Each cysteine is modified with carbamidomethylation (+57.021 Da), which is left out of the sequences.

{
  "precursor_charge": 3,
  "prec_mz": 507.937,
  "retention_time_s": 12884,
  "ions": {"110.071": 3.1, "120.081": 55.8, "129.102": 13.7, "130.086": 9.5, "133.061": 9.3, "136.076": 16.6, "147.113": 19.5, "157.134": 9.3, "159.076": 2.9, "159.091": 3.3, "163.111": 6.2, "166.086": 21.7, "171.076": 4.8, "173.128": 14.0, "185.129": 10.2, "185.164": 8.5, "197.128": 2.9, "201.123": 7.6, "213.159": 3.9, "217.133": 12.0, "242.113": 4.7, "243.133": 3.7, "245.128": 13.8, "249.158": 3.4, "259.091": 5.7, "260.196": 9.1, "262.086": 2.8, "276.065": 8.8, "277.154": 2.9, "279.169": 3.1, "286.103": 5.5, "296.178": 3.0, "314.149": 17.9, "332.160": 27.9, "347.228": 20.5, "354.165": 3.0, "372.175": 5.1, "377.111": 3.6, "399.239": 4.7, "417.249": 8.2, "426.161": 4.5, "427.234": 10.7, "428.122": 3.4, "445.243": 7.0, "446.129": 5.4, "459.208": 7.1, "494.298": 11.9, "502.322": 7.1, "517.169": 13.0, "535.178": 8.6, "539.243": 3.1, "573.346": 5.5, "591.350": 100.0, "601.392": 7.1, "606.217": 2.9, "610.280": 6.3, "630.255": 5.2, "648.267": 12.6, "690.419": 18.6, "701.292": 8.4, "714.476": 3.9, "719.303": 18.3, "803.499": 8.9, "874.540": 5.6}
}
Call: DCTSALALVPFSIK - 0.99
Modified residues: only the fixed ones
Monoisotopic mass: 1520.7909 Da
Backbone bonds with an ion: 11 of 13
Protein match: Mitochondrial import receptor subunit TOM34 (TOMM34, Q15785)
Position in protein: 73-86
Organism: Homo sapiens
Neutral mass: 1520.789 Da
Residues whose order the peaks leave open: D1-C2, S4-A5
Fragment annotation:
mz,ion
120.081,imm. F
129.102,y1-H2O
130.086,y1-NH3
147.113,y1
157.134,int. AL-CO
159.076,int. SA
173.128,int. SI-CO
185.129,int. AL
185.164,int. LV-CO
197.128,int. VP
201.123,int. SI
213.159,int. LV
217.133,int. PF-CO
245.128,int. PF
260.196,y2
262.086,int. CT
276.065,b2
296.178,y5^2
314.149,int. PFS-H2O
332.160,int. PFS
347.228,y3
377.111,b3
445.243,int. PFSI
446.129,b4-H2O
494.298,y4
517.169,b5-H2O
535.178,b5
573.346,y11^2
591.350,y5
630.255,b6-H2O
648.267,b6
690.419,y6
701.292,b7-H2O
719.303,b7
803.499,y7
874.540,y8

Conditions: Sample origin: Homo sapiens. Conditions of this sample: material: cell line; strain: OVSAHO. The proteins were cleaved with trypsin. Fragmented by HCD.